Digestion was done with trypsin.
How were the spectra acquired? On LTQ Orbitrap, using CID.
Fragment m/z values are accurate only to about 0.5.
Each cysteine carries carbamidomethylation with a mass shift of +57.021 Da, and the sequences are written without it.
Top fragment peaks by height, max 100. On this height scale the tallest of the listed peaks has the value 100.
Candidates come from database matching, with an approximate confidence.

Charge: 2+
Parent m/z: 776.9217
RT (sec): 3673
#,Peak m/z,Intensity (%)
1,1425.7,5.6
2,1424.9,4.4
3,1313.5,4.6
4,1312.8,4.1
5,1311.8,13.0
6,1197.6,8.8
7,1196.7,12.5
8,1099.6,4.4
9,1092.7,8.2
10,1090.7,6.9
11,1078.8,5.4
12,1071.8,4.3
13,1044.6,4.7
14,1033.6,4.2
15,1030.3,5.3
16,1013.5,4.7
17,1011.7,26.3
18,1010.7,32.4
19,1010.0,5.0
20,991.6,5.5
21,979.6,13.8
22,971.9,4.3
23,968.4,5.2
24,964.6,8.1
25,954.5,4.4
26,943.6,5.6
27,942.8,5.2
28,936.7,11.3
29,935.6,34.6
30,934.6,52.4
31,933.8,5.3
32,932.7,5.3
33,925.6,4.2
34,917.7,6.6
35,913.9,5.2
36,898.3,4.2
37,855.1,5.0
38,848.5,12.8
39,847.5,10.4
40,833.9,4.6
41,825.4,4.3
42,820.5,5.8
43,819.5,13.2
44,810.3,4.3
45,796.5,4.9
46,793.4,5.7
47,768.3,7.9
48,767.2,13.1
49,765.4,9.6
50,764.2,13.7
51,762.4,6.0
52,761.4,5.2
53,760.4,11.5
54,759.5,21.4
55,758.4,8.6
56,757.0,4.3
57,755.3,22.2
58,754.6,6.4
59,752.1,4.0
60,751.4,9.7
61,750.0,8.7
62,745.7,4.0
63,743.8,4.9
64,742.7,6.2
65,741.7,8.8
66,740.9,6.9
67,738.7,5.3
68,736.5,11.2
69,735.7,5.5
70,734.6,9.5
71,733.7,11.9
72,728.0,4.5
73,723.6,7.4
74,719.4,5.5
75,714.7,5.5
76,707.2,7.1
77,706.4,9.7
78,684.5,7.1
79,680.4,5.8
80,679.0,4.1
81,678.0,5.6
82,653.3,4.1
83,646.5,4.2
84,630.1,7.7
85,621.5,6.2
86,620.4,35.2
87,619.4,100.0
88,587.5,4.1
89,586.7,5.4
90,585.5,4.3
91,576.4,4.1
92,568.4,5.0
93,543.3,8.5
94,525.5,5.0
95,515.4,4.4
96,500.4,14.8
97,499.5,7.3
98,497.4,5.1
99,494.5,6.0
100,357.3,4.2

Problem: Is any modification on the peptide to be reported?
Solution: None.

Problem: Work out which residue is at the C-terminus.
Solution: R, that is, arginine.

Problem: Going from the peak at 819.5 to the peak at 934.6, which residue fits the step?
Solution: The distance between the peaks is 115.1, which fits the residue mass of aspartate (D), 115.0.

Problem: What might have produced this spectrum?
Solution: KLDSVYLDPLAYR
ID confidence: 99%

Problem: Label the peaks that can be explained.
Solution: 357.3 b3; 515.4 a5; 543.3 b5; 619.4 y5; 620.4 y5 M+1; 706.4 b6; 819.5 b7; 820.5 b7 M+1; 847.5 y7; 934.6 b8; 935.6 b8 M+1; 1010.7 y8; 1011.7 y8 M+1; 1092.7 y9-17; 1196.7 y10; 1197.6 y10 M+1; 1311.8 y11; 1312.8 y11 M+1; 1424.9 y12

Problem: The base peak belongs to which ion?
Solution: The peak at m/z 619.4 is y5: the last 5 residues (PLAYR), charge 1+.

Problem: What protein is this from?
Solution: Gasdermin-E (Gsdme, Q9Z2D3), residues 249 to 261.

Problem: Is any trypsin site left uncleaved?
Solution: The count is 1, after K1.